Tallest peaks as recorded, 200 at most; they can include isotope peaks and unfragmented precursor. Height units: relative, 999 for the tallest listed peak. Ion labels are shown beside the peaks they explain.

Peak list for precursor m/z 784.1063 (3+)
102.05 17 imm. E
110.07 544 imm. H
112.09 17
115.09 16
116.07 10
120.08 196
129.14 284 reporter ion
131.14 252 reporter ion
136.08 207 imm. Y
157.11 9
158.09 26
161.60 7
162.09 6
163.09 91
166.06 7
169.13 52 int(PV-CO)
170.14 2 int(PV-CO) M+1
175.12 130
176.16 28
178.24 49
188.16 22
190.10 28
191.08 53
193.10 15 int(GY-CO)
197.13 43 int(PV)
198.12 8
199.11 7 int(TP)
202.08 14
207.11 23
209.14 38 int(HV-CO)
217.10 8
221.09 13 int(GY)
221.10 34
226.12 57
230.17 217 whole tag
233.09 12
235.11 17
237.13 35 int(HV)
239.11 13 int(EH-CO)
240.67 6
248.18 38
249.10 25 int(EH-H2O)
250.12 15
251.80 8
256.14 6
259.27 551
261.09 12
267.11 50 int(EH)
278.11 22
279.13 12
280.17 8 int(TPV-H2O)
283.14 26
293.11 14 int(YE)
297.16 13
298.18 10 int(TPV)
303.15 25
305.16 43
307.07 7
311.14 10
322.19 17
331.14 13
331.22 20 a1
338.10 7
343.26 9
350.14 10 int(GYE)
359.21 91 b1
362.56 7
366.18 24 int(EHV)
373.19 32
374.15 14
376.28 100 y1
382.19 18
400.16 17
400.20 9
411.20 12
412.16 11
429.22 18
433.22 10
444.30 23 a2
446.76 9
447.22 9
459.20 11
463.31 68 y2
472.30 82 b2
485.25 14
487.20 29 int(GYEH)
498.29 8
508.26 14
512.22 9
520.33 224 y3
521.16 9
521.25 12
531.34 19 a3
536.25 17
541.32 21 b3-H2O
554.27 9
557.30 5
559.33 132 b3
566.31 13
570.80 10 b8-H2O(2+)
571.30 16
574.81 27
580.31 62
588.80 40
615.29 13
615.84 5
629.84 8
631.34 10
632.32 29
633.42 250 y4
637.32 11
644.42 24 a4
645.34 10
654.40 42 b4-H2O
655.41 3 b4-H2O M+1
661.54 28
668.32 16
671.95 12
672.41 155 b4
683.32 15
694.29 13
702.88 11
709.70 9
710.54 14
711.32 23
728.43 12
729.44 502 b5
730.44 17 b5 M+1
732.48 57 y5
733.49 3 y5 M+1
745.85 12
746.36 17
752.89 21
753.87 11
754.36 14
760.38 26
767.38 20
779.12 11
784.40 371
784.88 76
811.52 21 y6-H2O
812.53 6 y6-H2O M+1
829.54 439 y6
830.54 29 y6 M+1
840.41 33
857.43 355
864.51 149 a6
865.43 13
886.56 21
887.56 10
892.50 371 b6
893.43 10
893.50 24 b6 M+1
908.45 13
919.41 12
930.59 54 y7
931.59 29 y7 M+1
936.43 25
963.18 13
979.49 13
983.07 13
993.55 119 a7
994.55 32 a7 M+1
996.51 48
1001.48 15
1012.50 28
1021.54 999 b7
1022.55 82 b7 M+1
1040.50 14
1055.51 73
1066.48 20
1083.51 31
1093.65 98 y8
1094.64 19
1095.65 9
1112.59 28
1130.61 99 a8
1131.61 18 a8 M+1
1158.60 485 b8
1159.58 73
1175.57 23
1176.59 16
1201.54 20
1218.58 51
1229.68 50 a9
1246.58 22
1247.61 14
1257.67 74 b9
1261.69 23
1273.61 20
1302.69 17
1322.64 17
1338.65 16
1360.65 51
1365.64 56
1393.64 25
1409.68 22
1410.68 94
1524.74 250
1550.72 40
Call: (tmt)-EISLGYEHVYTPVLGSK(tmt)
Probability: 0.99
Modified residues: a TMT 6/10/11-plex tag on the N-terminus and a TMT 6/10/11-plex tag on K17 | Chemical formula: C103[13C]8H174N22[15N]2O31 | Precursor mass error: -0.6 ppm | Backbone bonds with an ion: 16 of 16 | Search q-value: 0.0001 | Protein match: Threonine--tRNA ligase 1 (thrS, P18255) | Position in protein: 288-304 | Order taken from the database: none

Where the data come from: Biological source: Bacillus subtilis PY79. The sample: strain: PY79; material: mature spores; extract: high pH reversed-phase peptide fraction; fraction: 5. Proteins were digested with trypsin. Spectra were acquired on Orbitrap Fusion.